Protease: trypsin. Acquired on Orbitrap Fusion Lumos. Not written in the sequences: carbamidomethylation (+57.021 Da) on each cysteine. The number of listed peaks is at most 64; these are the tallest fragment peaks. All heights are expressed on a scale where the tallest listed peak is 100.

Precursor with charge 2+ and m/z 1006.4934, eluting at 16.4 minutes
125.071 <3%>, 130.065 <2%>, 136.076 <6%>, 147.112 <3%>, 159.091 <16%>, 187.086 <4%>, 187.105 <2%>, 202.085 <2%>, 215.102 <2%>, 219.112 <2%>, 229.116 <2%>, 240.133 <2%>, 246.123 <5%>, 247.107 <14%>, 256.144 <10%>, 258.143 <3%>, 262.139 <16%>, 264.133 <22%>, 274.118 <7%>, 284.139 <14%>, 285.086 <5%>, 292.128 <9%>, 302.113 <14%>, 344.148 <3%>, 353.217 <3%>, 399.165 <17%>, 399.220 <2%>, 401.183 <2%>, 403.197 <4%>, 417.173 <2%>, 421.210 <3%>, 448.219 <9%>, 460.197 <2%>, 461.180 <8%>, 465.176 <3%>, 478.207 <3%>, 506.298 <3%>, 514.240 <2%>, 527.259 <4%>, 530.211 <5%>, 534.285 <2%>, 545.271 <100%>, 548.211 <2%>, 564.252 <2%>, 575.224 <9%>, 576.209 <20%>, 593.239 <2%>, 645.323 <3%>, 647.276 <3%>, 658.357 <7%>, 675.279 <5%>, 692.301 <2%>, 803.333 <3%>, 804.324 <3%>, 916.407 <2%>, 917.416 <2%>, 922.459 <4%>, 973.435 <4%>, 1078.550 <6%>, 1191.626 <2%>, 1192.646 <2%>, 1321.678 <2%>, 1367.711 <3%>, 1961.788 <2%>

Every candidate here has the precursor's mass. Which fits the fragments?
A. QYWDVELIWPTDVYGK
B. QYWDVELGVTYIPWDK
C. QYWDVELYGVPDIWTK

B, namely QYWDVELGVTYIPWDK. Count the b and y ions that match: 7 for A, 12 for B and 7 for C.

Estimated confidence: 99%
Assignments:
imm(Y): 136.076
y1: 147.112
imm(W): 159.091
internal DV-CO: 187.105
internal DV: 215.102
internal VE: 229.116
internal GVT-H2O: 240.133
internal PW-CO: 256.144
internal GVT: 258.143
y2: 262.139
a2: 264.133
b2-H2O: 274.118
internal PW: 284.139
b2: 292.128
internal WD: 302.113
internal PWD: 399.165
internal VELG: 399.220
internal WDV: 401.183
y3: 448.219
b3-H2O: 460.197
b3-NH3: 461.180
internal YWD: 465.176
b3: 478.207
y4-H2O: 527.259
y4: 545.271
b4-H2O: 575.224
b4-NH3: 576.209
b4: 593.239
y5: 658.357
b5-NH3: 675.279
b5: 692.301
b6-H2O: 803.333
b6-NH3: 804.324
b7-H2O: 916.407
b7-H2O M+1: 917.416
y7: 922.459
b8-H2O: 973.435
y9: 1078.550
y10: 1191.626